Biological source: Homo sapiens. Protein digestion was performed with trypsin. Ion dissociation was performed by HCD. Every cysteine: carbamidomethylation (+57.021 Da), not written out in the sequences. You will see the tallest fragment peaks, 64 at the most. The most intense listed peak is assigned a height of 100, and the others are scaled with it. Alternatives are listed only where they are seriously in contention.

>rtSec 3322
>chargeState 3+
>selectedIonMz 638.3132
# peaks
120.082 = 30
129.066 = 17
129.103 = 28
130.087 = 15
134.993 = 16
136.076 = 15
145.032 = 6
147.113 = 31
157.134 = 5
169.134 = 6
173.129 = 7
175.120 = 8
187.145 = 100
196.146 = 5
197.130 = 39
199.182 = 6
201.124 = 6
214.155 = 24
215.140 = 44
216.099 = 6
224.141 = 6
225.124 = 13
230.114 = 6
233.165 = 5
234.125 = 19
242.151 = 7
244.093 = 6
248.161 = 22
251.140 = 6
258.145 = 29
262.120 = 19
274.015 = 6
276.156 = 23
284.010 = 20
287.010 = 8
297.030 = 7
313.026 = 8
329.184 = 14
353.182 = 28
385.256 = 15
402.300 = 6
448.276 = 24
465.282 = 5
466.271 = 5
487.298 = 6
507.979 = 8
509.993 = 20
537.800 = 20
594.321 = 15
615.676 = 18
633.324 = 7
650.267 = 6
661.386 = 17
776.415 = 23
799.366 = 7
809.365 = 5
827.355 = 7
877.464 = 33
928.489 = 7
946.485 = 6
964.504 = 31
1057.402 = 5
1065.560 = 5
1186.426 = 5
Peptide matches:
  TLNFEDQTSTDNVSITK (99%)
Modifications: none | Chemical formula: C80H129N21O33 | Calculated mass: 1911.9062 Da | Precursor error: +6.1 ppm | Cleavages seen: 10 of 16 | Protein: Zinc finger C3H1 domain-containing protein (ZFC3H1, O60293)
Peak labels: 120.082 = F immonium; 129.103 = y1-H2O; 130.087 = y1-NH3; 147.113 = y1; 173.129 = int(SI-CO); 187.145 = a2; 197.130 = b2-H2O; 201.124 = int(SI); 215.140 = b2; 216.099 = int(DQ-CO); 230.114 = int(QT); 234.125 = int(NF-CO); 244.093 = int(DQ); 248.161 = y2; 262.120 = int(NF); 329.184 = b3; 448.276 = y4; 661.386 = y6; 776.415 = y7; 877.464 = y8; 946.485 = y9-H2O; 964.504 = y9; 1065.560 = y10